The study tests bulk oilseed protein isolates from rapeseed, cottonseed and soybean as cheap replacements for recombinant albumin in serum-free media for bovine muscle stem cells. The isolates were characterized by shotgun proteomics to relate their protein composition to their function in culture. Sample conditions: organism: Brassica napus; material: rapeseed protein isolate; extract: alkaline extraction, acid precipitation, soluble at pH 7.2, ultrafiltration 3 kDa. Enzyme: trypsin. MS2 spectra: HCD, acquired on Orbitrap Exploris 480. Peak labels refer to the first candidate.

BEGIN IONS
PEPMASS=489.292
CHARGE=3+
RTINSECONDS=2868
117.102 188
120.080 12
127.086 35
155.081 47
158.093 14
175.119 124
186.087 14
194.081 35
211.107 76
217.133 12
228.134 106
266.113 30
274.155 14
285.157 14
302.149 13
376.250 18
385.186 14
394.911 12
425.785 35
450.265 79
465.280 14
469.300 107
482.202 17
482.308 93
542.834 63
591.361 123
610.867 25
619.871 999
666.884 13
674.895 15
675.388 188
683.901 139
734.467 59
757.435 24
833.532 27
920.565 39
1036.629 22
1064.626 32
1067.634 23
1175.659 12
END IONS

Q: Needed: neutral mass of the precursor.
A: Applying (m/z − 1.00728) × 3 yields 1464.854 Da.

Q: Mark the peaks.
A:
mz,ion
120.080,Imm-F
127.086,internal-GP-CO
155.081,internal-GP
158.093,y1-NH3
175.119,y1
186.087,internal-QG
211.107,b2-NH3
228.134,b2
285.157,b3
302.149,internal-GPF
376.250,y6++
425.785,y7++
465.280,y4-NH3
469.300,y8++
482.308,y4
542.834,y9++
591.361,y10++
610.867,y11-H2O++
619.871,y11++
674.895,y12-H2O++
675.388,y12-NH3++
683.901,y12++
734.467,y6-NH3
833.532,y7-NH3
920.565,y8-NH3
1067.634,y9-NH3

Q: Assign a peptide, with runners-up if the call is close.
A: VQGPFSVIRPPLR
Posterior probability: 0.99